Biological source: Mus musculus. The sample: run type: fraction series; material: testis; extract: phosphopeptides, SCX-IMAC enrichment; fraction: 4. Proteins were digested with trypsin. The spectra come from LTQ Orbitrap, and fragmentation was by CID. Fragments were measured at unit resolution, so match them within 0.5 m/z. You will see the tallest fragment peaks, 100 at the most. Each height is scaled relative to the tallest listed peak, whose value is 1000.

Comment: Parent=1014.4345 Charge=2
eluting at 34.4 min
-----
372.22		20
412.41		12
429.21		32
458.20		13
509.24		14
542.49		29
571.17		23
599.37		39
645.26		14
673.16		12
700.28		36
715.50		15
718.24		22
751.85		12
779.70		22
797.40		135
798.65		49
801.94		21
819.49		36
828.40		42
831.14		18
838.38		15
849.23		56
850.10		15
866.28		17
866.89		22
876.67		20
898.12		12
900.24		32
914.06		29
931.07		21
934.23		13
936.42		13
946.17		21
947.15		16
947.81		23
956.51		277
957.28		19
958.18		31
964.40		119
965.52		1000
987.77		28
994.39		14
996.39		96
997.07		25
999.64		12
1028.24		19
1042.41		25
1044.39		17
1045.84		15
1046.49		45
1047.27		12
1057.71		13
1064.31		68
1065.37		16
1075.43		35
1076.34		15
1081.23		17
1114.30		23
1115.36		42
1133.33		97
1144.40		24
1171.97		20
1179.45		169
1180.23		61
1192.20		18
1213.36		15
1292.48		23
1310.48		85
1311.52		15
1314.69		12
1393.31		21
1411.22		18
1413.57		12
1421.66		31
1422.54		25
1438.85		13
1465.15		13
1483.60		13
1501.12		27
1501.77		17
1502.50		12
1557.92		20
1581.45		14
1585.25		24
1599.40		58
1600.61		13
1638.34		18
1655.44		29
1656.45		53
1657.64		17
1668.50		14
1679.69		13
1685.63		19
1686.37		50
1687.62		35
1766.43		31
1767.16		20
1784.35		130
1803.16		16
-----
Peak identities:
965.52,precursor-H3PO4++
1179.45,y11
797.40,y8
964.40,y9
1133.33,b11-H3PO4
1310.48,y12
1064.31,b10
1599.40,b15
849.23,b8
1656.45,b16
828.40,y15++
599.37,y6
1075.43,y10-NH3
429.21,y4
1421.66,y13-H2O
571.17,b6-H2O
1292.48,y12-H2O
718.24,b7
1657.64,b16 13C
1065.37,b10 13C
1076.34,y10-NH3 13C
850.10,b8 13C
1311.52,y12 13C
First choice: LSGDSEEMSQS(+79.97)PTGLGQPK (confident)
Chemical formula: C79H131N22O36PS
Precursor mass error: -0.5 ppm
Matched intensity: 51%
Organism: Mus musculus
Precursor neutral mass: 2026.854 Da
Residues whose order the peaks leave open: L1-D4, S5-E7, S9-Q10, P12-T13, G14-L15, Q17-K19